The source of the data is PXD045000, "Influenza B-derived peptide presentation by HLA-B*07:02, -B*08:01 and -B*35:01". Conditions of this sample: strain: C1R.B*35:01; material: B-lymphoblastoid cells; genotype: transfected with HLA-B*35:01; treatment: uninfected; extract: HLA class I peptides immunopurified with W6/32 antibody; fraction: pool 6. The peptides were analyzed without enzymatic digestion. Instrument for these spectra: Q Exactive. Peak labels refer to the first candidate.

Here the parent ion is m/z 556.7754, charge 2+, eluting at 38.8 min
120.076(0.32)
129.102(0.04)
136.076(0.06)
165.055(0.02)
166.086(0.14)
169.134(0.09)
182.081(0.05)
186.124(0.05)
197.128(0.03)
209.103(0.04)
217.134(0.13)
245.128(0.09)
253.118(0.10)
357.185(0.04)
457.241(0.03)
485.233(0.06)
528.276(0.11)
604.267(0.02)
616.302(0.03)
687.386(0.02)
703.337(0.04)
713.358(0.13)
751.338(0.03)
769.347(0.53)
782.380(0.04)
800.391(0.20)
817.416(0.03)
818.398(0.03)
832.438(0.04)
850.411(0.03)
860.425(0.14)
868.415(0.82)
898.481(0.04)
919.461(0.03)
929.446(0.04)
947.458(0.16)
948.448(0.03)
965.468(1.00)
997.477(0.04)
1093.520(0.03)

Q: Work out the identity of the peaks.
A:
166.086	y1
169.134	internal PV-CO
197.128	internal PV
217.134	a2
245.128	b2
253.118	y2
751.338	y7-H2O
769.347	y7
850.411	y8-H2O
860.425	b8
868.415	y8
919.461	a9
929.446	b9-H2O
947.458	b9
948.448	y9-NH3
965.468	y9

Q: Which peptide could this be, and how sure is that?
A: FPVGRSSESF (prob. 0.99)

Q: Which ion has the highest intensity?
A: Peak m/z 965.468 -> y9: the last 9 residues (PVGRSSESF), charge 1+.